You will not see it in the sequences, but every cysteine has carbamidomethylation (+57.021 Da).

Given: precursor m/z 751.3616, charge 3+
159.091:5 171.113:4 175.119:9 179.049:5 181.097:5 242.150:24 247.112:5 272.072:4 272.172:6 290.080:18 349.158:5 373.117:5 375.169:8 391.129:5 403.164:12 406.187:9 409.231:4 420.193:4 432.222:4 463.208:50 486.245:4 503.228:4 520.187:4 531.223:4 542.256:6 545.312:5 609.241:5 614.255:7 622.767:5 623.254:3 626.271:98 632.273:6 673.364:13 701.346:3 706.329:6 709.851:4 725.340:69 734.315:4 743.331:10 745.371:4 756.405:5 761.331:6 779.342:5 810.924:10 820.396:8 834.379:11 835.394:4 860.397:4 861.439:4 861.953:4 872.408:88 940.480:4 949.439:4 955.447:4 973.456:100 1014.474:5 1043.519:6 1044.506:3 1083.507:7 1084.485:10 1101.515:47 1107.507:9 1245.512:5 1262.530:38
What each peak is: y1 = 175.119; y3 = 432.222; y4 = 545.312; y6 = 673.364; y7 = 820.396; y8 = 949.439; y10 = 1107.507; y13++ = 709.851; b5 = 486.245; b7 = 706.329; b8 = 834.379; y7-CH4SO = 756.405; y10-CH4SO = 1043.519; y13-NH3++ = 701.346; b10-H2O = 1014.474; p-H2O+++ = 745.371
Match: MPSAVGYQPTLGTEM(ox)GALQER [very likely, 90%]
PTMs: oxidation on M15 | Molecular formula: C95H154N26O33S2 | Error: +0.7 ppm | Observed mass: 2251.063 Da | Order not fixed by the main ion series: M1-V5, G6-Y7, P9-L11, G12-T13, G16-A17, Q19-E20

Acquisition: Sample from Ectocarpus siliculosus. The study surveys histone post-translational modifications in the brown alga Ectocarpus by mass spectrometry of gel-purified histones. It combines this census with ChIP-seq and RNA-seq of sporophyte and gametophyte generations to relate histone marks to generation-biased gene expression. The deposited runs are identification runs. Recorded for this sample: strain: Ec32; material: histones from isolated nuclei; extract: acid-extracted histones, SDS-PAGE gel band, protease digest. The protein sample was treated with trypsin for digestion. Instrument used: Q Exactive HF-X. Fragmentation used: HCD.